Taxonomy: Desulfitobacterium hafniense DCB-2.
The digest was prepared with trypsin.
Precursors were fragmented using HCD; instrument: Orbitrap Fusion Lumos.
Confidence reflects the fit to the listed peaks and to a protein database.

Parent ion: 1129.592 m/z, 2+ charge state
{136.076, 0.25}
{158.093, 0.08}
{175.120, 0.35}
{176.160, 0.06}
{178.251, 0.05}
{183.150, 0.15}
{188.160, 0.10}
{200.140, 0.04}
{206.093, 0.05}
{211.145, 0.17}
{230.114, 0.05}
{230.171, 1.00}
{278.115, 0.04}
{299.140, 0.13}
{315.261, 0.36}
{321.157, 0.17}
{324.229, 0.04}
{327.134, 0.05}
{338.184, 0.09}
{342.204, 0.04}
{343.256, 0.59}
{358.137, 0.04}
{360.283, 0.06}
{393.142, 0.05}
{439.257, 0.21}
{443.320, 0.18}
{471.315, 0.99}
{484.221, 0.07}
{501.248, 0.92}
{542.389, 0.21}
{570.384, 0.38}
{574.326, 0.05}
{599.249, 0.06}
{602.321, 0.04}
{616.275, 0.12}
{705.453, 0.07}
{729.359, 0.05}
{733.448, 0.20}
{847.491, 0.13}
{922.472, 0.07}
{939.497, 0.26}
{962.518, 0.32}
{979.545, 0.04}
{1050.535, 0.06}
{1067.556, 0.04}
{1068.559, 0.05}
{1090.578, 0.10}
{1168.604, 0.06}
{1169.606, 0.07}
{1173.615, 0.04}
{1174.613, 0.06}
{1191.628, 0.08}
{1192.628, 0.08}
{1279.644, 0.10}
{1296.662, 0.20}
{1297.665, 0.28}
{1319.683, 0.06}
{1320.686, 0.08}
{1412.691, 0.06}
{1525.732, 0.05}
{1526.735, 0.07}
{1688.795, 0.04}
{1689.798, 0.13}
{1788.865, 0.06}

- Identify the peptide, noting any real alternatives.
  (tmt)-LQVYNDQTQPLIDYYR
Confidence in the match: near certain

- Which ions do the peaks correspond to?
  136.076 = immonium Y | 158.093 = y1-NH3 | 175.120 = y1 | 183.150 = int(PL-CO) | 211.145 = int(PL) | 230.114 = int(QT) | 230.171 = whole tag | 278.115 = int(YN) | 299.140 = int(YY-CO) | 315.261 = a1 | 321.157 = y2-NH3 | 324.229 = int(PLI) | 327.134 = int(YY) | 338.184 = y2 | 342.204 = int(LID) | 343.256 = b1 | 358.137 = int(NDQ) | 393.142 = int(YND) | 439.257 = int(PLID) | 443.320 = a2 | 471.315 = b2 | 484.221 = y3-NH3 | 501.248 = y3 | 542.389 = a3 | 570.384 = b3 | 599.249 = y4-NH3 | 602.321 = int(PLIDY) | 616.275 = y4 | 705.453 = a4 | 729.359 = y5 | 733.448 = b4 | 847.491 = b5 | 922.472 = y7-NH3 | 939.497 = y7 | 962.518 = b6 | 1050.535 = y8-NH3 | 1067.556 = y8 | 1068.559 = y8 isotope | 1090.578 = b7 | 1168.604 = y9 | 1169.606 = y9 isotope | 1173.615 = b8-H2O | 1191.628 = b8 | 1192.628 = b8 isotope | 1279.644 = y10-NH3 | 1296.662 = y10 | 1297.665 = y10 isotope | 1319.683 = b9 | 1320.686 = b9 isotope | 1525.732 = y12 | 1526.735 = y12 isotope | 1688.795 = y13